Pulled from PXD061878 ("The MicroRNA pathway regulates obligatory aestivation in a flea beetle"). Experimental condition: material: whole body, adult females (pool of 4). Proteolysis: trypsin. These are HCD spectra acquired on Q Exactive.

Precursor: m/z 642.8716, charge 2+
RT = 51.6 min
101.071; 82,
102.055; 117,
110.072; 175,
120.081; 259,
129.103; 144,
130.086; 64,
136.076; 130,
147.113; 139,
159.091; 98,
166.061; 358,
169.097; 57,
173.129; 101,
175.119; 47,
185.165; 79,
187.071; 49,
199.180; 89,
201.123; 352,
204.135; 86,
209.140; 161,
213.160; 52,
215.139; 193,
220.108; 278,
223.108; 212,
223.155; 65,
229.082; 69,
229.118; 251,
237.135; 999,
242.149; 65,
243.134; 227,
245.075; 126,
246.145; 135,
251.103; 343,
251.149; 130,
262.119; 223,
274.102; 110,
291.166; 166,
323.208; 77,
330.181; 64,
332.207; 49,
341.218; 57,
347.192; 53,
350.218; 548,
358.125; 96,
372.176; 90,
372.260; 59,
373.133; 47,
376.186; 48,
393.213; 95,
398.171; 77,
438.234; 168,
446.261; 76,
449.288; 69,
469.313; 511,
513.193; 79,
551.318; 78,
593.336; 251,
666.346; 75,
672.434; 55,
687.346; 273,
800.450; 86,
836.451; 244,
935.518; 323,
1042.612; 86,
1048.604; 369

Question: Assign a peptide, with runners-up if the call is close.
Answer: VHLVGIDIFSGK, very high, 99%

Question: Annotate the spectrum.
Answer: 147.11 [y1]; 204.14 [y2]; 291.17 [y3]; 438.23 [y4]; 551.32 [y5]; 666.35 [y6]; 836.45 [y8]; 935.52 [y9]; 1048.60 [y10]; 593.34 [y11^2]; 237.14 [b2]; 350.22 [b3]; 449.29 [b4]; 129.10 [y1-18]; 130.09 [y1-17]; 332.21 [b3-18]; 209.14 [a2]; 185.17 [internal LV-28]; 201.12 [internal ID-28]; 213.16 [internal LV]; 223.16 [internal HL-28]; 229.12 [internal ID]; 251.15 [internal HL]; 376.19 [internal DIF]; 110.07 [Imm-H]; 120.08 [Imm-F]